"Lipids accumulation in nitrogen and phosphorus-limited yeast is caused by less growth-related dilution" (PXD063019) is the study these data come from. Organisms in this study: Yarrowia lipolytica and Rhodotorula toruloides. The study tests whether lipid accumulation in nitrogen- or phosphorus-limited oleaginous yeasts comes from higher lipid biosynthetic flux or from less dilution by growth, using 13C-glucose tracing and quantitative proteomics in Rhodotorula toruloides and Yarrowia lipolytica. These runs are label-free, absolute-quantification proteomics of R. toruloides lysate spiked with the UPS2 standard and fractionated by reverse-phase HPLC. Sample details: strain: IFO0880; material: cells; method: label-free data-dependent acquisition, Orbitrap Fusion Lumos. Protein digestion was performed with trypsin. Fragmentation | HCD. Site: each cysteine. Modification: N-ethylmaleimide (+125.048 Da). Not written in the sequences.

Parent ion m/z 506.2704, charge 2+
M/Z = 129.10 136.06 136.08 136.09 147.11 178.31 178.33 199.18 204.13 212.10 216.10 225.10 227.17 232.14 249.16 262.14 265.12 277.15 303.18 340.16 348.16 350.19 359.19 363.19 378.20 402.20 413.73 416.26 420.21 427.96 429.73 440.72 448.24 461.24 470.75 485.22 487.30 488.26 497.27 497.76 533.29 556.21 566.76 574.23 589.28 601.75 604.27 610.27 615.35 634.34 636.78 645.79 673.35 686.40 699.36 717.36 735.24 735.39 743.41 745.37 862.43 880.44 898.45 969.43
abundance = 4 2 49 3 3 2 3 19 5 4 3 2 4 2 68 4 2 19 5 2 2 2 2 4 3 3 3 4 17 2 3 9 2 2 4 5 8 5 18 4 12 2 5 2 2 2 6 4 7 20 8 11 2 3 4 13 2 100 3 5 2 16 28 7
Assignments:
* 735.39 = y7+
* 249.16 = a2+
* 136.08 = Imm-Y
* 898.45 = y8+
* 634.34 = y6+
* 277.15 = b2+
* 497.27 = p-H2O++
* 420.21 = y4+
* 880.44 = y8-H2O+
* 533.29 = y5+
* 440.72 = y8-H2O++
* 262.14 = y2+
* 497.76 = p-NH3++
* 363.19 = y3+
* 129.10 = y1-H2O+
* 402.20 = y4-H2O+
* 378.20 = b3+
* 147.11 = y1+
* 461.24 = b4-H2O+
* 359.19 = y7-H2O++
* 265.12 = internal-YT
What it could be: {"LYTTLGTDK": "99%"}
Modifications: none; Share of listed intensity explained: 68%; Backbone bonds with an ion: 8 of 8; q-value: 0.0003; Measured neutral mass: 1010.526 Da